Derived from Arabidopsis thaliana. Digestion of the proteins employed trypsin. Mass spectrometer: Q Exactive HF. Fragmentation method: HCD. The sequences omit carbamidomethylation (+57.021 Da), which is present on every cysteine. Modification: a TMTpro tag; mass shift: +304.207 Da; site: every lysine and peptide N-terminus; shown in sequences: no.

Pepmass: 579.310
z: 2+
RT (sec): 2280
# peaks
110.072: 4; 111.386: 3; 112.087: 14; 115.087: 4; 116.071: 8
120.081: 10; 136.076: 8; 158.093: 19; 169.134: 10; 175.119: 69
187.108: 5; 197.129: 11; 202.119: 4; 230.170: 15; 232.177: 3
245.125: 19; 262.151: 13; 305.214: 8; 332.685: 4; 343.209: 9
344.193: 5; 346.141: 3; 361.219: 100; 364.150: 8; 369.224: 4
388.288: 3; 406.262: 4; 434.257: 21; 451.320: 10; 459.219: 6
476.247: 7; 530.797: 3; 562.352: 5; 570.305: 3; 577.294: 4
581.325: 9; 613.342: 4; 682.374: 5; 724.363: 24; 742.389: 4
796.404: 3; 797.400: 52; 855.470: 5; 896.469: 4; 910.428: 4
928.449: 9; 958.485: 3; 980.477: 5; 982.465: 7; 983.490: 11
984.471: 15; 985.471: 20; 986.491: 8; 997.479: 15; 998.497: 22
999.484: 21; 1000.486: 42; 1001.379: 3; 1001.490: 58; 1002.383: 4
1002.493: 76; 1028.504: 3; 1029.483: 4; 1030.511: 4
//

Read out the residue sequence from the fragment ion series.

A precursor at m/z 579.310 with charge 2+ means a neutral mass of 1156.605 Da.

y series, C-terminal residue first, counted from water plus a proton (19.018):
y1 175.119: +156.101 = R
y2 262.151: +87.032 = S
y3 361.219: +99.068 = V
y4 476.247: +115.028 = D
y5 577.294: +101.047 = T
y6 724.363: +147.069 = F
Remainder from the last y ion to MH+: 433.25 = E with the terminal +304.21

Beginning at a proton (1.007), read the b ions from the N-terminus:
b1 434.257: +433.250 = E with the terminal +304.21
b2 581.325: +147.068 = F
b3 682.374: +101.049 = T
b4 797.400: +115.026 = D
b5 896.469: +99.069 = V
Mass difference, last b ion to MH+ minus H2O: 243.13 = tentatively R + S, order unknown

The peptide in the match is EFTDVSR, at 1156.605 Da by calculation.

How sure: firm
Peak labels:
361.219,y3
175.119,y1
797.400,b4
724.363,y6
434.257,b1
158.093,y1-17
245.125,y2-17
112.087,immonium R-17
262.151,y2
120.081,immonium F
581.325,b2
343.209,y3-18
305.214,cleaved tag
364.150,internal FTD
476.247,y4
459.219,y4-17
187.108,internal VS
344.193,y3-17
682.374,b3
896.469,b5
406.262,a1
577.294,y5
346.141,internal FTD-18
570.305,parent-18^2